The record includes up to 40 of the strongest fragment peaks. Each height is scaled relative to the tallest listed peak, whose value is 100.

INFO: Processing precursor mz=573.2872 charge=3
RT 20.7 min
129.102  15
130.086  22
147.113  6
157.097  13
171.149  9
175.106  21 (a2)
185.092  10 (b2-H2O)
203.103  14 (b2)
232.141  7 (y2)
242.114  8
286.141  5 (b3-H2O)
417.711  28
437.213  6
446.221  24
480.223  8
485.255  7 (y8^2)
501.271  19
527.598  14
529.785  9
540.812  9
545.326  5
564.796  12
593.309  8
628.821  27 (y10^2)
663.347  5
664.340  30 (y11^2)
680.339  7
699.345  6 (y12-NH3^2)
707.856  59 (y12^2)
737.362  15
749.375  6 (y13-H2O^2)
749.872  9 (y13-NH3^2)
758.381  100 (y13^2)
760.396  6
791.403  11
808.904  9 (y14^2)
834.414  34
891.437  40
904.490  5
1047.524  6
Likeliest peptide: TTTSALC(+71.04)AHLMREGR
ID confidence: 65%
Neutral mass: 1716.840 Da

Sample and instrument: Organism: Akkermansia muciniphila ATCC BAA-835. Cleavage enzyme: trypsin. Fragmentation: HCD; instrument: Orbitrap Exploris 480.